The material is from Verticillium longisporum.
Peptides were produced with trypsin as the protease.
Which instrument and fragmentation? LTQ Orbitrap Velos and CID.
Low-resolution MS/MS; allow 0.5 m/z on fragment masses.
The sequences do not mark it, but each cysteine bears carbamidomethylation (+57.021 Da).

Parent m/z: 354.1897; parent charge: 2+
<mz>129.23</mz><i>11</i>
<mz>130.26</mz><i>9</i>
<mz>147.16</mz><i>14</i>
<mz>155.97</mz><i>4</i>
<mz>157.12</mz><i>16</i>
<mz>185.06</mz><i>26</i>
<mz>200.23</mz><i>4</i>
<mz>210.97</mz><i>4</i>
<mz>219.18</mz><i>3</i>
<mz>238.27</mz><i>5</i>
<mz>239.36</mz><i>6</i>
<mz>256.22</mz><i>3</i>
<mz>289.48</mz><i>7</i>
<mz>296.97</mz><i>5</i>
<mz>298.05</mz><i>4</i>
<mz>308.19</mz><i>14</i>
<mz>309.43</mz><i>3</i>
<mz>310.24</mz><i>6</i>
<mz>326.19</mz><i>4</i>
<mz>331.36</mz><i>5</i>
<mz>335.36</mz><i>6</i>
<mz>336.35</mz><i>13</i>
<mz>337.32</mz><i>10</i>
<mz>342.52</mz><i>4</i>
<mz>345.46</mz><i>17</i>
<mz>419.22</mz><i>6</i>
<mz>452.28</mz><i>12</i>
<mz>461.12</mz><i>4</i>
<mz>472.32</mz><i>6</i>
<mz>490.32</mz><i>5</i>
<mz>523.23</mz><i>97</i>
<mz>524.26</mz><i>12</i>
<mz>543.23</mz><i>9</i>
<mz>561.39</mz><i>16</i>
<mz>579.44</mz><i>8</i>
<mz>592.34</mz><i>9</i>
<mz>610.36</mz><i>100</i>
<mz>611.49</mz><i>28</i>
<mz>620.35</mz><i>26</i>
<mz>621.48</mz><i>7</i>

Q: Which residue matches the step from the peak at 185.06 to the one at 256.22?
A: The residue matching the gap of 71.16 is alanine (A), residue mass 71.04.

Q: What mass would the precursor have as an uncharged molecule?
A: Taking the proton mass 1.00728 off the m/z and then multiplying by 2 gives 706.365 Da.

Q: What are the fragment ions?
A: 147.16 y1+, 157.12 a2+, 185.06 b2+, 200.23 y2-H2O+, 238.27 b3-H2O+, 256.22 b3+, 345.46 prec-H2O++, 419.22 b4+, 452.28 y4+, 472.32 b5-H2O+, 490.32 b5+, 523.23 y5+, 524.26 y5+ isotope, 543.23 b6-H2O+, 561.39 b6+, 592.34 y6-H2O+, 610.36 y6+, 611.49 y6+ isotope

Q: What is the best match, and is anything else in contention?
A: PSAYAAK
Confidence: 0.99
Could also be: none

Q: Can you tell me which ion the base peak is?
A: m/z 610.36 corresponds to y6+, i.e. the last 6 residues (SAYAAK), charge 1+.

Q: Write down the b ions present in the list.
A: b2, b3, b4, b5 and b6.

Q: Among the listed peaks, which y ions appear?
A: y1, y4, y5 and y6.